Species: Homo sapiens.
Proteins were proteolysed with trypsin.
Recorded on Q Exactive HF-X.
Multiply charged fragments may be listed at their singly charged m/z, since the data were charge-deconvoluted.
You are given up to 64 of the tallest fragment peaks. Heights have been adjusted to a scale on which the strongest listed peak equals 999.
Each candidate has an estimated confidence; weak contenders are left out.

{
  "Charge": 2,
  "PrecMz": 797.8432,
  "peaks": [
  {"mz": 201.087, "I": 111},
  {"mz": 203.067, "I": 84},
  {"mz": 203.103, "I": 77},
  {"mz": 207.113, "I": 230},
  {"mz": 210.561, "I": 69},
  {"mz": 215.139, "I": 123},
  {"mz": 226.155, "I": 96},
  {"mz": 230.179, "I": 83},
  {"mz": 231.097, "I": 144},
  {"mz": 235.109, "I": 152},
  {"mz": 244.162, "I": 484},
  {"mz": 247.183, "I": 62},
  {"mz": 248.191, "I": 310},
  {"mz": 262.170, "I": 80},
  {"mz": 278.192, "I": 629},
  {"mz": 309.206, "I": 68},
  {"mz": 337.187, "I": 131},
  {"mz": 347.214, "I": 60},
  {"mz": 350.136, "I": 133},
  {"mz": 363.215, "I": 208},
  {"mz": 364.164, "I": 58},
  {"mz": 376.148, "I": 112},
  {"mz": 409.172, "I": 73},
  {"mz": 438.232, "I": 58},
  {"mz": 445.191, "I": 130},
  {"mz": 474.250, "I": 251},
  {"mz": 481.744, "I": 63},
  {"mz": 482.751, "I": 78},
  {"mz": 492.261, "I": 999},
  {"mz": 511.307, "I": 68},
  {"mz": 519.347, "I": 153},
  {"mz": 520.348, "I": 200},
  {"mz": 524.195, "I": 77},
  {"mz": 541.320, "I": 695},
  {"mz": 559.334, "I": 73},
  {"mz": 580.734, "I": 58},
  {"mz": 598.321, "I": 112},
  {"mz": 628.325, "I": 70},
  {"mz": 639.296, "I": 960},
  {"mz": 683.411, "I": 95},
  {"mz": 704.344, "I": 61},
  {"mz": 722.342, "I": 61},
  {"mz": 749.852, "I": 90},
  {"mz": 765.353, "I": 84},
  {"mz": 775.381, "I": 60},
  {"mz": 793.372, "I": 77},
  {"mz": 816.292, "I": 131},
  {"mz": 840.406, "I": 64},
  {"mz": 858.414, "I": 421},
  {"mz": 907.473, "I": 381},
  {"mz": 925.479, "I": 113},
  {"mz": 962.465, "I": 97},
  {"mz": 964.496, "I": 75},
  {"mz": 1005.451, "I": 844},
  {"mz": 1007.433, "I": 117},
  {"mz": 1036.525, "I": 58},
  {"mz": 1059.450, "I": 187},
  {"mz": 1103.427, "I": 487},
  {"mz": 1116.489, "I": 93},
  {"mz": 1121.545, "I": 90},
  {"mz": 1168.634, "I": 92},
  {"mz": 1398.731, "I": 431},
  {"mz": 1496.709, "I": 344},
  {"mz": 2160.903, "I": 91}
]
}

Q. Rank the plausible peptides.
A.
1. TEK[Label:2H(4)]EPDAT[Phospho]PPS[Phospho]PR[Label:13C(6)] (99%)

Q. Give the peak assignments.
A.
y2: 278.192
y3: 445.191
y5: 639.296
y9: 1103.427
b2: 231.097
b3: 363.215
b4: 492.261
b6: 704.344
b7: 775.381
y3-H3PO4: 347.214
y5-H3PO4: 541.320
y7-H3PO4: 793.372
y9-H3PO4: 1005.451
b4-H2O: 474.250
b8-H3PO4: 858.414
a2: 203.103
int EK[Label:2H(4)]: 262.170

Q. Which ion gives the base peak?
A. m/z: 492.261 | Ion: b4 | Description: the first 4 residues (TEKE), charge 1+